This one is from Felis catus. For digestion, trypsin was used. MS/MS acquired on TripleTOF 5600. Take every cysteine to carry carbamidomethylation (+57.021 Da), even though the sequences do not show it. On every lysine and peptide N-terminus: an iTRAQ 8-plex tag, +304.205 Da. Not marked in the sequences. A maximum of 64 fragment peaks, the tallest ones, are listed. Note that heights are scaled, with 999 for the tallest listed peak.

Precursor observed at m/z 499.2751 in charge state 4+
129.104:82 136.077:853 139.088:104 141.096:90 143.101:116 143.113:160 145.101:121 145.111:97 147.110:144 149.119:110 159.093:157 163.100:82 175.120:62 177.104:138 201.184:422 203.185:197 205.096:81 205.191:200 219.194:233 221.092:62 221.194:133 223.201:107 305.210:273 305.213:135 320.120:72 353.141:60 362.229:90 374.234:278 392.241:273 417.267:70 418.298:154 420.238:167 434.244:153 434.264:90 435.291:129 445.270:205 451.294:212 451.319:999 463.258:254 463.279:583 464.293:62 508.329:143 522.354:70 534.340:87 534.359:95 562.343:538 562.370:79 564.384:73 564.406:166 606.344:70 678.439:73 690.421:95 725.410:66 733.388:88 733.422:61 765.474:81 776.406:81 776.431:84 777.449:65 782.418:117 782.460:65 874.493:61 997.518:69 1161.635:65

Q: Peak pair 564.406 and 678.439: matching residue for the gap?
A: The gap is 114.033, which matches asparagine (N), residue mass 114.043.

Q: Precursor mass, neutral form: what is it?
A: It is 1993.071 Da, since (m/z − 1.00728) × 4 gives that value.

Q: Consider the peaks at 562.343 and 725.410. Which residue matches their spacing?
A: The separation is 163.067, consistent with tyrosine (Y) at residue mass 163.063.

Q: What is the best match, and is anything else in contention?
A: SAVYGFGDQSNLK
Confidence in the match: very high

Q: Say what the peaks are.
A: Imm-Y (136.08), internal-GF (205.10), internal-YG (221.09), intact tag (305.21), internal-FGD (320.12), y4-H2O++ (374.23), b1 (392.24), a2 (435.29), b2-H2O (445.27), y1 (451.32), b2 (463.28), a3 (534.36), b3 (562.34), y2 (564.41), y3 (678.44), b4 (725.41), y4 (765.47), b5 (782.42)

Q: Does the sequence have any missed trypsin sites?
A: None were missed.

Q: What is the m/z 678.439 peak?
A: m/z 678.439: y3, the last 3 residues (NLK), charge 1+.

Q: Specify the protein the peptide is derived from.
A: Saccharopine dehydrogenase-like oxidoreductase (SCCPDH, A0ABI7WRZ7), residues 199 to 211.

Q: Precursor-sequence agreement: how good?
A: A theoretical m/z of 499.2755 puts the error at -0.9 ppm.